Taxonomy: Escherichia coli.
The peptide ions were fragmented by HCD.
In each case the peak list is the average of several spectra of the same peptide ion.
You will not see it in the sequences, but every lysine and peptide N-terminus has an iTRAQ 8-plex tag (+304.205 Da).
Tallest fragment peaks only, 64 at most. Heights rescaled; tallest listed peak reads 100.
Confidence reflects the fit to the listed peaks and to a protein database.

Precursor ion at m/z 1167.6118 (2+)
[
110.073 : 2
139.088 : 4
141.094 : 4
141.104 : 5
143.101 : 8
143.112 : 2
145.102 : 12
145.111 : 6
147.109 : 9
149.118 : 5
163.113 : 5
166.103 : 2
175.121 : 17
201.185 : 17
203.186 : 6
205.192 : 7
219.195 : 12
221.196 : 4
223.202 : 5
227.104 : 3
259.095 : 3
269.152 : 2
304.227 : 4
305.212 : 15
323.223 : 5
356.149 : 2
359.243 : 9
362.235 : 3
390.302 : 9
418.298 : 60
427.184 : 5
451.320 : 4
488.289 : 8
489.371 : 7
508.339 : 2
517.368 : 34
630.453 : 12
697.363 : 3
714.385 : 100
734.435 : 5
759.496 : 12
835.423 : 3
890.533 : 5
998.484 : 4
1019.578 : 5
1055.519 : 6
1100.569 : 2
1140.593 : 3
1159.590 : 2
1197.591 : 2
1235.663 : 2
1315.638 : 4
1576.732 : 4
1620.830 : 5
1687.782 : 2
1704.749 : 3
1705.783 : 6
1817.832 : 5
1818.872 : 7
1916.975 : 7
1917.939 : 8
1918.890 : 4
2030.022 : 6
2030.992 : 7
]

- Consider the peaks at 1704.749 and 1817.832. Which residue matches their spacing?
  The gap equals 113.083 and corresponds to leucine or isoleucine (L/I), which has a residue mass of 113.084.

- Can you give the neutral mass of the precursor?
  It comes to 2333.209 Da, via (m/z − 1.00728) × 2.

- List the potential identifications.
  {"LVIEMETNGTIDPEEAIR": 0.99}

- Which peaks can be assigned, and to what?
  175.12	y_1
227.10	internal-PE
259.10	internal-EE
305.21	cleaved tag
356.15	internal-PEE
359.24	y_3
390.30	a_1
418.30	b_1
427.18	internal-PEEA
488.29	y_4
489.37	a_2
517.37	b_2
630.45	b_3
697.36	y_6-NH3
714.39	y_6
759.50	b_4
890.53	b_5
1019.58	b_6
1100.57	y_10
1197.59	y_11-NH3
1315.64	y_12
1620.83	b_12
1687.78	y_15-NH3
1704.75	y_15
1817.83	y_16
1916.98	y_17
2030.02	b_16-NH3
2030.99	b_16-NH3 13C

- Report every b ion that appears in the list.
  b1, b2, b3, b4, b5, b6 and b12.